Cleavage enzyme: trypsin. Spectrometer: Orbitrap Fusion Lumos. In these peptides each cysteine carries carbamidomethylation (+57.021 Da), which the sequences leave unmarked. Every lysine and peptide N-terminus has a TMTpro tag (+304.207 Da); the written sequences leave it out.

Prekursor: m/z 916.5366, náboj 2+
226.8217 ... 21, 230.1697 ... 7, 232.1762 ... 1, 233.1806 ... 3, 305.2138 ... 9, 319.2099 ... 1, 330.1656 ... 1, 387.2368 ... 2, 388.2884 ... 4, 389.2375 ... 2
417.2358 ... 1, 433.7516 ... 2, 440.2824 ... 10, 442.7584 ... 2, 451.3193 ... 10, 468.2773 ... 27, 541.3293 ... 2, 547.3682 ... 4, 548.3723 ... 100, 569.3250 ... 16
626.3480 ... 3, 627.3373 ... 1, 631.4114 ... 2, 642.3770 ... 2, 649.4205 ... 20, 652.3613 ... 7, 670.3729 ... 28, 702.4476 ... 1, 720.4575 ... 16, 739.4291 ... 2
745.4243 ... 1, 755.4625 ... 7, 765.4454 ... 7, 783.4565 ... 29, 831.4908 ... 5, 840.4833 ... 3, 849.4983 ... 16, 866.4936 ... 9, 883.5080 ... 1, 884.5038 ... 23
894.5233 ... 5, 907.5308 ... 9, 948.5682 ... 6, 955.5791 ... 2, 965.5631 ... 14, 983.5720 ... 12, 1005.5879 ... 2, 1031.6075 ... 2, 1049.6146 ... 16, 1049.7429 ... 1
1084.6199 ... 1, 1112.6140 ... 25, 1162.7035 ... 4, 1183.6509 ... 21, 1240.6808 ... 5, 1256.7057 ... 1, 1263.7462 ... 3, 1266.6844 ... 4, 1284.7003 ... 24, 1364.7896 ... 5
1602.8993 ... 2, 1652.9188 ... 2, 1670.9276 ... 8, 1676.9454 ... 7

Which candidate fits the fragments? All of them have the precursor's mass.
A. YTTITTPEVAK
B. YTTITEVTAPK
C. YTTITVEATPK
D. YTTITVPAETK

Option C: YTTITVEATPK. b and y ion matches: 11 for A, 15 for B, 19 for C and 13 for D.

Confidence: 99%
Interpreted peaks:
ion	m/z
y(1)	451.3193
y(2)	548.3723
y(3)	649.4205
y(4)	720.4575
y(5)	849.4983
y(6)	948.5682
y(7)	1049.6146
y(8)	1162.7035
y(9)	1263.7462
y(10)	1364.7896
b(1)	468.2773
b(2)	569.3250
b(3)	670.3729
b(4)	783.4565
b(5)	884.5038
b(6)	983.5720
b(7)	1112.6140
b(8)	1183.6509
b(9)	1284.7003
y(3)-H2O	631.4114
y(4)-H2O	702.4476
y(5)-H2O	831.4908
y(7)-H2O	1031.6075
b(3)-H2O	652.3613
b(4)-H2O	765.4454
b(5)-H2O	866.4936
b(6)-H2O	965.5631
b(9)-H2O	1266.6844
a(1)	440.2824
a(2)	541.3293
a(3)	642.3770
a(4)	755.4625
a(6)	955.5791
a(7)	1084.6199
a(9)	1256.7057
p-H2O++	907.5308
internal TVE	330.1656
internal TTIT	417.2358
intact tag	305.2138